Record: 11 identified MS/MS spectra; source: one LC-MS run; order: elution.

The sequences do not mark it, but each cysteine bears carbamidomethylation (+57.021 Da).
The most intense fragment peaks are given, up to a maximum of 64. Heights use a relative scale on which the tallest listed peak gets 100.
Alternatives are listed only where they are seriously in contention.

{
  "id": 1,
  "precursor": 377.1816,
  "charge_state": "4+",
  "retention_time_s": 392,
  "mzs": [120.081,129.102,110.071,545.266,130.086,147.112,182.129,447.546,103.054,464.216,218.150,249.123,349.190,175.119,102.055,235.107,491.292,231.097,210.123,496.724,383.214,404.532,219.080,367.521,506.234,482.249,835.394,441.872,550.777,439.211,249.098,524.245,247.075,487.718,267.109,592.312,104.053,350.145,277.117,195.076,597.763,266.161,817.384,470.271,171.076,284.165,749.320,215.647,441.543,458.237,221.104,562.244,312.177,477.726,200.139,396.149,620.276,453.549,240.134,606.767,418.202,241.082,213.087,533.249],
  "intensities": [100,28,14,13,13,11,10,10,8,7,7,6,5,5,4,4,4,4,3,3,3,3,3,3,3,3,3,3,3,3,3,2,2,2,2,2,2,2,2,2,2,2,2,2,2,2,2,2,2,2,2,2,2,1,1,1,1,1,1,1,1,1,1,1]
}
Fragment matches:
y_1 +K	147.112
y_2 +A	218.150
y_3 +M	349.190
y_4 +D	464.216
y_5 +K	592.312
y_7 +NE	835.394
y_7^2+	418.202
y_8^2+ +K	482.249
y_9^2+ +H	550.777
y_9^3+	367.521
y_11^3+ +EE	453.549
b_2 +FE	277.117
y_1-18	129.102
y_1-17	130.086
y_2-18	200.139
y_7-18	817.384
a_2	249.123
DM-28 internal	219.080
DM internal	247.075
EH-18 internal	249.098
HK internal	266.161
EH internal	267.109
EEH internal	396.149
EEHK internal	524.245
imm(E)	102.055
imm(M)	104.053
imm(H)	110.071
imm(F)	120.081
Matches:
- FEEHKNEKDMAK - 99%
Chemical formula: C64H100N18O22S; Precursor neutral mass: 1504.697 Da

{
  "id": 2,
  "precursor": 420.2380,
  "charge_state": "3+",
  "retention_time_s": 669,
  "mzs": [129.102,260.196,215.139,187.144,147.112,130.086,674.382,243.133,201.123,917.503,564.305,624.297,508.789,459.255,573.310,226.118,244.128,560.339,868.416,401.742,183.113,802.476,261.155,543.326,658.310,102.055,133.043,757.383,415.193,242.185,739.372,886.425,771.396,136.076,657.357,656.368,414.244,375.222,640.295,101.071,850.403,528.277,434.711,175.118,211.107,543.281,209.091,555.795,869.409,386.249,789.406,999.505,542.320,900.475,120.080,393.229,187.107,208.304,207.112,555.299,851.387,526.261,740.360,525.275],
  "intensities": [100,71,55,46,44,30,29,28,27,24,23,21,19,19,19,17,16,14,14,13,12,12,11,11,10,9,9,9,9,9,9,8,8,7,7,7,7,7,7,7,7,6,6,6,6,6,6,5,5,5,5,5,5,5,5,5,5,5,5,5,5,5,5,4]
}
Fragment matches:
y_1 +K	147.112
y_2 +L	260.196
y_3 +D	375.222
y_5 +GK	560.339
y_6 +N	674.382
y_7 +K	802.476
y_7^2+	401.742
y_8 +D	917.503
y_8^2+	459.255
y_9^2+ +V	508.789
y_10^2+ +E	573.310
b_2 +IE	243.133
b_9	999.505
y_1-18	129.102
y_1-17	130.086
y_2-18	242.185
y_6-18	656.368
y_6-17	657.357
y_7-17^2+	393.229
y_8-17	900.475
y_10-18^2+	564.305
a_2	215.139
DK internal	244.128
DKNG internal	415.193
imm(E)	102.055
Matches:
- IEVDKNGKDLK - 99%
Chemical formula: C54H95N15O19; Precursor neutral mass: 1257.692 Da

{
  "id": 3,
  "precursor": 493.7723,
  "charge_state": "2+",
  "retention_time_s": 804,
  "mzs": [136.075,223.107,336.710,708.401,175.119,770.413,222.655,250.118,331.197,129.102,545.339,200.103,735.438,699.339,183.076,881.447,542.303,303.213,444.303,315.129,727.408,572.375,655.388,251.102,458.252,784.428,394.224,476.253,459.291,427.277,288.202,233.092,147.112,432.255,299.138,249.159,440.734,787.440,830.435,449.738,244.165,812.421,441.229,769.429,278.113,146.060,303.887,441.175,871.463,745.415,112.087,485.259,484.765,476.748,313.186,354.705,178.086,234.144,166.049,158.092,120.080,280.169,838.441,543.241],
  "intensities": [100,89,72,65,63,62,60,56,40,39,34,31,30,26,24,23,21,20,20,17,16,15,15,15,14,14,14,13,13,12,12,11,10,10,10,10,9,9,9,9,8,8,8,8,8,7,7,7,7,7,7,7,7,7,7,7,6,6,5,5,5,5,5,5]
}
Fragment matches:
y_1 +R	175.119
y_2 +I	288.202
y_3 +R	444.303
y_4^2+ +D	280.169
y_5^2+ +L	336.710
y_6 +D	787.440
y_6^2+	394.224
y_7^2+ +Q	458.252
b_2 +AQ	200.103
b_3 +D	315.129
b_5 +LD	543.241
b_6 +R	699.339
b_7 +I	812.421
y_1-17	158.092
y_3-17	427.277
y_4-17	542.303
y_5-17	655.388
y_6-18	769.429
y_6-17	770.413
y_7-17^2+	449.738
b_2-17	183.076
a_7	784.428
parent-18^2+	484.765
parent-17^2+	485.259
imm(R-17)	112.087
Matches:
- AQDLDRIR - 99%
Chemical formula: C40H71N15O14; Precursor neutral mass: 985.530 Da

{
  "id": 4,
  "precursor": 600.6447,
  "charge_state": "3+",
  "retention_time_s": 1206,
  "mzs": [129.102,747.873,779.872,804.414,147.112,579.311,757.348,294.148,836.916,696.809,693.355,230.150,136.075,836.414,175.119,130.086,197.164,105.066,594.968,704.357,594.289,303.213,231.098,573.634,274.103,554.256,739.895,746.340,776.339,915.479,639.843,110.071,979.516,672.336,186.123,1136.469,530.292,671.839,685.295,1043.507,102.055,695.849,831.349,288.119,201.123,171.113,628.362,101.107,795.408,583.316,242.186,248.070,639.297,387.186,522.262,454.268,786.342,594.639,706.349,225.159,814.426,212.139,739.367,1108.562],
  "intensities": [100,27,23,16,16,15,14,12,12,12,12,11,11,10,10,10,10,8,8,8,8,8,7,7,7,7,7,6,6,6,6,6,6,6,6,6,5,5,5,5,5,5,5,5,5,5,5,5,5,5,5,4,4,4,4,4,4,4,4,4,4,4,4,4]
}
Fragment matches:
y_1 +K	147.112
y_2 +M[Oxidation]	294.148
y_5 +SNV	594.289
y_6 +Y	757.348
y_9 +GTK	1043.507
y_9^2+	522.262
y_12^2+ +GLE	671.839
y_14^2+ +SE	779.872
y_15^2+ +L	836.414
b_2 +KL	242.186
b_6	628.362
b_8 +EG	814.426
b_9 +T	915.479
b_13^2+	704.357
y_1-18	129.102
y_1-17	130.086
y_2-64	230.150
y_5-64	530.292
y_6-64	693.355
y_9-64	979.516
y_10-64	1108.562
y_14-64^2+	747.873
y_15-64^2+	804.414
b_2-17	225.159
b_13-17^2+	695.849
a_1	101.107
parent-64^3+	579.311
parent-18^3+	594.639
parent-17^3+	594.968
SEG internal	274.103
EGT internal	288.119
LSEG internal	387.186
imm(E)	102.055
imm(Y)	136.075
y_12^2+ isotope	672.336
y_15^2+ isotope	836.916
Matches:
- KLSEGLEGTKYSNVM[Oxidation]K - 99%
Chemical formula: C77H130N20O27S; Precursor neutral mass: 1798.912 Da

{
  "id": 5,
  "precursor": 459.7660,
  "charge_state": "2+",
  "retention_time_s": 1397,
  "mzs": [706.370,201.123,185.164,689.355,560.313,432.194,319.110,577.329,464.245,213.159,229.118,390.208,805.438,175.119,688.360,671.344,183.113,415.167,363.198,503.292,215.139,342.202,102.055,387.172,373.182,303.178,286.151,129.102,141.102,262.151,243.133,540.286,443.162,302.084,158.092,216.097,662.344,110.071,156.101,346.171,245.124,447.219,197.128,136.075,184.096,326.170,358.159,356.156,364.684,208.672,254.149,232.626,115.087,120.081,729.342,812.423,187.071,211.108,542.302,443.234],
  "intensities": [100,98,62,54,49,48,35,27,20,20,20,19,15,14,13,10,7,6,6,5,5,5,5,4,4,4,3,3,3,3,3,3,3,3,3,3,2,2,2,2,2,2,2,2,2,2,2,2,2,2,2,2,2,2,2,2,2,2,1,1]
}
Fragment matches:
y_1 +R	175.119
y_2 +S	262.151
y_3 +T	363.198
y_4 +T	464.245
y_4^2+	232.626
y_5 +L	577.329
y_6 +E	706.370
y_7 +V	805.438
b_2 +LV	213.159
b_3 +E	342.202
y_1-17	158.092
y_2-17	245.124
y_3-17	346.171
y_4-17	447.219
y_6-18	688.360
a_2	185.164
LT-18 internal	197.128
LT internal	215.139
EL internal	243.133
imm(E)	102.055
Matches:
- LVELTTSR - 99%
Chemical formula: C39H71N11O14; Precursor neutral mass: 917.517 Da
Probably mixed in: DLEGLSQR [z=2] - b_2 229.118, y_2 303.178, b_3 358.159, y_3 390.208, y_4 503.292, y_5 560.313, y_6 689.355

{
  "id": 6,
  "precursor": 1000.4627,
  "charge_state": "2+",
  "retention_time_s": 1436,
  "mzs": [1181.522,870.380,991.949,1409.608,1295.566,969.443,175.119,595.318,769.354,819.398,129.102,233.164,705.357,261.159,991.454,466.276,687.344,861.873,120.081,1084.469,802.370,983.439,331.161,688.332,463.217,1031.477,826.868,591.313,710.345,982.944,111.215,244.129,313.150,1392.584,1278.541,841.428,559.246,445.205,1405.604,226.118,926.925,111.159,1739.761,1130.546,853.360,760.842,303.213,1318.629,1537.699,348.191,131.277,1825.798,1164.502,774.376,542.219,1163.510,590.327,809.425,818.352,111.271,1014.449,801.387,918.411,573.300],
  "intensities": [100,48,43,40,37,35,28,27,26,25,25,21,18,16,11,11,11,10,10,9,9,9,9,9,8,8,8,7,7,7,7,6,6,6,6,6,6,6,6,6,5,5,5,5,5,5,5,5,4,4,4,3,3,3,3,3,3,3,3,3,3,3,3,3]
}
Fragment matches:
y_1 +R	175.119
y_2 +K	303.213
y_3 +Y	466.276
y_4 +E	595.318
y_5 +D	710.345
y_6 +C	870.380
y_7 +V	969.443
y_8 +D	1084.469
y_9 +P	1181.522
y_10 +N	1295.566
y_11 +N	1409.608
y_12 +K	1537.699
y_12^2+	769.354
y_13^2+ +D	826.868
y_14 +S	1739.761
y_15^2+ +L	926.925
b_2 +FL	261.159
b_3 +S	348.191
b_4 +D	463.217
b_5 +K	591.313
b_6 +N	705.357
b_7 +N	819.398
b_9 +PD	1031.477
b_10 +V	1130.546
b_12 +CD	1405.604
b_15 +EYK	1825.798
y_9-18	1163.510
y_9-17	1164.502
y_10-17	1278.541
y_11-17	1392.584
y_12-17^2+	760.842
y_13-17^2+	818.352
y_14-17^2+	861.873
y_15-17^2+	918.411
b_4-18	445.205
b_5-18	573.300
b_6-18	687.344
b_6-17	688.332
b_7-18	801.387
b_7-17	802.370
b_9-17	1014.449
a_2	233.164
parent-18^2+	991.454
parent-17^2+	991.949
DK internal	244.129
SDK-18 internal	313.150
SDK internal	331.161
imm(F)	120.081
Matches:
- FLSDKNNPDVCDEYKR - 99%
Chemical formula: C85H130N24O30S; Precursor neutral mass: 1998.911 Da

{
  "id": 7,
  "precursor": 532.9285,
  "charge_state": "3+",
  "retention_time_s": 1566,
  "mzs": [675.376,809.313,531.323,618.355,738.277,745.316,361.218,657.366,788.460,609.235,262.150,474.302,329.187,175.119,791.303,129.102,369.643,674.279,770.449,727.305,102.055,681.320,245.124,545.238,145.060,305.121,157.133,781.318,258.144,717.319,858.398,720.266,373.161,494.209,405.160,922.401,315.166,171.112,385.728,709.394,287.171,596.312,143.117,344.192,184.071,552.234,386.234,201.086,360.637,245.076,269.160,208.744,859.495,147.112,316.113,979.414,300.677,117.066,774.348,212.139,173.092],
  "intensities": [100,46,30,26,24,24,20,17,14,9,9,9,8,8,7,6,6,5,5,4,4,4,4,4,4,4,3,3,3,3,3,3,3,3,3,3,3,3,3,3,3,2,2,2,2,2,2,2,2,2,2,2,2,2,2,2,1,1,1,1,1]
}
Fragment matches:
y_1 +R	175.119
y_2 +S	262.150
y_3 +V	361.218
y_4 +L	474.302
y_5 +G	531.323
y_6 +S	618.355
y_7 +G	675.376
y_8 +L	788.460
y_9 +A	859.495
b_4	494.209
b_5 +D	609.235
b_5^2+	305.121
b_6 +E	738.277
b_6^2+	369.643
b_7 +A	809.313
b_7^2+	405.160
b_8 +L	922.401
b_9 +G	979.414
y_2-17	245.124
y_3-17	344.192
y_6-18^2+	300.677
y_7-18	657.366
y_7-18^2+	329.187
y_8-18	770.449
y_8-18^2+	385.728
b_2-64	212.139
b_5-64	545.238
b_6-64	674.279
b_6-18	720.266
b_6-18^2+	360.637
b_7-64	745.316
b_7-18	791.303
b_8-64	858.398
a_7	781.318
GS-28 internal	117.066
LG-28 internal	143.117
GS internal	145.060
LG internal	171.112
EA-28 internal	173.092
EA internal	201.086
DE internal	245.076
LGS internal	258.144
LGSG internal	315.166
ADE internal	316.113
imm(E)	102.055
Matches:
- KM[Oxidation]M[Oxidation]ADEALGSGLVSR - 99%
Chemical formula: C64H113N19O24S2; Precursor neutral mass: 1595.764 Da

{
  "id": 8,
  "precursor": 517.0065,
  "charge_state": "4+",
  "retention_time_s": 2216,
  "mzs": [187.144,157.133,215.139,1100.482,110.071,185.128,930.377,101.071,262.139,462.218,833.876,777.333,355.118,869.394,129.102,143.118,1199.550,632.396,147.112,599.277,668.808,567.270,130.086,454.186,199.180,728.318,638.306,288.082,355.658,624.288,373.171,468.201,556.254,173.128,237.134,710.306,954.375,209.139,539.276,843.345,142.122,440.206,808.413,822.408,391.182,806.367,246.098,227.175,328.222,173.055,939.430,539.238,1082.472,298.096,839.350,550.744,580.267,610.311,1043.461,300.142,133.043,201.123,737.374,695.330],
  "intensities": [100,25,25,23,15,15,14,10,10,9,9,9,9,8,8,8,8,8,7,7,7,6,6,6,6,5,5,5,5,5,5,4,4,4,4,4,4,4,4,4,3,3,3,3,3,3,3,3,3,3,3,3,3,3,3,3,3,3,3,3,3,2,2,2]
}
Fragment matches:
y_1 +K	147.112
y_2 +D	262.139
y_3 +E	391.182
y_4 +A	462.218
y_5 +H	599.277
y_5^2+	300.142
y_6 +E	728.318
y_7 +D	843.345
y_8 +S	930.377
y_9 +I	1043.461
y_10 +G	1100.482
y_10^2+	550.744
y_11 +V	1199.550
y_12^2+ +H	668.808
y_14^2+ +GC	777.333
y_15^2+ +L	833.876
y_15^3+	556.254
y_16^2+ +A	869.394
b_2 +TL	215.139
b_3 +L	328.222
y_1-18	129.102
y_1-17	130.086
y_3-18	373.171
y_6-18	710.306
y_6-18^2+	355.658
y_10-18	1082.472
a_2	187.144
LA-28 internal	157.133
IS-28 internal	173.128
LA internal	185.128
LL-28 internal	199.180
IS internal	201.123
HV-28 internal	209.139
LL internal	227.175
HV internal	237.134
CH internal	298.096
GCH internal	355.118
GCHV internal	454.186
LGCH internal	468.201
imm(H)	110.071
imm(C(cam))	133.043
Matches:
- TLLALGCHVGISDEHAEDK - 99%
Chemical formula: C87H141N25O31S; Precursor neutral mass: 2063.997 Da

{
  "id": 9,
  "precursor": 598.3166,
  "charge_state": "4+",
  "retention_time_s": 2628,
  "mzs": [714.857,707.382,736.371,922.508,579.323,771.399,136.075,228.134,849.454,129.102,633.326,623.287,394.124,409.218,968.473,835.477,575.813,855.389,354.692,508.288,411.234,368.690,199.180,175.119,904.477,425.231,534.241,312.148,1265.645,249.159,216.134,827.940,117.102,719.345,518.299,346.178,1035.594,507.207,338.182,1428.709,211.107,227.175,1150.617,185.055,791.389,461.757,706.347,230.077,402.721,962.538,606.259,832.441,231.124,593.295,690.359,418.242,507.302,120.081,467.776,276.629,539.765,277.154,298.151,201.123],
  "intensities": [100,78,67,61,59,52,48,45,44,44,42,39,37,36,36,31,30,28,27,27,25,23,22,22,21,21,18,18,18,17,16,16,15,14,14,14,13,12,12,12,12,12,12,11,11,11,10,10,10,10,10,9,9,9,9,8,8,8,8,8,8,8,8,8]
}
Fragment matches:
y_1 +R	175.119
y_2 +Y	338.182
y_3 +A	409.218
y_4 +V	508.288
y_5 +A	579.323
y_6 +Q	707.382
y_7 +K	835.477
y_7^2+	418.242
y_8 +S	922.508
y_8^2+	461.757
y_9 +L	1035.594
y_9^2+	518.299
y_10 +D	1150.617
y_10^2+	575.813
y_11 +D	1265.645
y_11^2+	633.326
y_12 +Y	1428.709
y_12^2+	714.857
y_13^2+ +I	771.399
y_14^2+ +I	827.940
b_2 +DN	230.077
b_5^2+ +GKH	276.629
b_6 +A	623.287
b_6^2+	312.148
b_7 +L	736.371
b_7^2+	368.690
b_8 +I	849.454
b_8^2+	425.231
b_9 +I	962.538
y_6-17	690.359
y_12-17^2+	706.347
b_5-18	534.241
b_6-17	606.259
b_7-17	719.345
LI-28 internal	199.180
LS internal	201.123
SK internal	216.134
LI internal	227.175
IY-28 internal	249.159
IY internal	277.154
YDD internal	394.124
IYDD internal	507.207
imm(Y)	136.075
Matches:
- DNGKHALIIYDDLSKQAVAYR - 99%
Chemical formula: C106H168N30O33; Precursor neutral mass: 2389.237 Da

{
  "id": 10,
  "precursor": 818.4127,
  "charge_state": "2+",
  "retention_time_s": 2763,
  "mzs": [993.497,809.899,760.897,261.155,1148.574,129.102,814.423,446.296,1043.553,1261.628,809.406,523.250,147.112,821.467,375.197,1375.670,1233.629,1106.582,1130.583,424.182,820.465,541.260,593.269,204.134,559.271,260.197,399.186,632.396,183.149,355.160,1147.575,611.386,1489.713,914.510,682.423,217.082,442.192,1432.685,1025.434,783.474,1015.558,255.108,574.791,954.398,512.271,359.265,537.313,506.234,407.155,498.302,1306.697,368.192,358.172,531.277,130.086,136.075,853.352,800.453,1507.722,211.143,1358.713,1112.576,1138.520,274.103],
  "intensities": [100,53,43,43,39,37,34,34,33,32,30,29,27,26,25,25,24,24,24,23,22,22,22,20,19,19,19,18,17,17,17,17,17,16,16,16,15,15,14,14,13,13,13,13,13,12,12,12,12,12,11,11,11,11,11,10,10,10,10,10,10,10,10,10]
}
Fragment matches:
y_1 +K	147.112
y_2 +G	204.134
y_3 +G	261.155
y_4 +N	375.197
y_5 +M	506.234
y_6 +S	593.269
y_8 +ME	853.352
y_9 +T	954.398
y_10 +A	1025.434
y_11 +L	1138.520
y_14^2+ +RLL	760.897
b_4	498.302
b_5 +L	611.386
b_6 +A	682.423
b_7 +T	783.474
b_8 +M	914.510
b_9 +E	1043.553
b_10 +S	1130.583
b_11 +M	1261.628
b_12 +N	1375.670
b_13 +G	1432.685
b_14 +G	1489.713
y_1-18	129.102
y_1-17	130.086
y_4-17	358.172
b_2-17	255.108
b_3-17	368.192
b_10-18	1112.576
a_9	1015.558
a_11	1233.629
parent-18^2+	809.406
parent-17^2+	809.899
ES internal	217.082
Matches:
- DRLLLATMESMNGGK - 99%
Chemical formula: C67H118N20O23S2; Precursor neutral mass: 1634.811 Da

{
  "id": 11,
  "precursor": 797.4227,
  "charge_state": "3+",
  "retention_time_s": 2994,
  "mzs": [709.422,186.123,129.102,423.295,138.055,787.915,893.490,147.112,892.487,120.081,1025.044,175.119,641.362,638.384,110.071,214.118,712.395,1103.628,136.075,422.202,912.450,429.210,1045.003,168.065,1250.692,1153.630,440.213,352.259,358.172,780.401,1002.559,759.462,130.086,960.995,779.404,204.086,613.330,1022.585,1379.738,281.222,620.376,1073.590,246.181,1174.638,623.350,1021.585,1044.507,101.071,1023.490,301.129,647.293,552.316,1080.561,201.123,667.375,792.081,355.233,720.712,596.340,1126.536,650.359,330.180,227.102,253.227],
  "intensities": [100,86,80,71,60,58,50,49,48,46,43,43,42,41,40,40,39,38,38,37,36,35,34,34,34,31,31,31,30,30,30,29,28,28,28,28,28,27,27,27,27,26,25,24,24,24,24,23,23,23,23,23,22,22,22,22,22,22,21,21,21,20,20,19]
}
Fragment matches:
y_1 +K	147.112
y_2 +V	246.181
y_7	759.462
y_10 +SEK	1103.628
y_10^2+	552.316
y_11 +F	1250.692
y_12 +E	1379.738
y_17^2+	960.995
y_18^2+ +K	1025.044
b_2 +NV	214.118
b_8	912.450
y_1-18	129.102
y_1-17	130.086
y_19-17^2+	1080.561
b_7-18	780.401
a_2	186.123
KND internal	358.172
imm(Q)	101.071
imm(F)	120.081
Matches:
- NVQKNDVNVEFSEKELSALVK - 99%
Chemical formula: C104H172N28O36; Precursor neutral mass: 2389.246 Da

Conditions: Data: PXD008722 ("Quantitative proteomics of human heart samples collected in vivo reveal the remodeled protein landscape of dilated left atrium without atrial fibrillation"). Derived from Homo sapiens. Recorded for this sample: material: right atrium biopsy; clinical group: mitral valve regurgitation; fraction: 2. Proteolysis: trypsin. Instrument used: Q Exactive. Fragmentation used: HCD.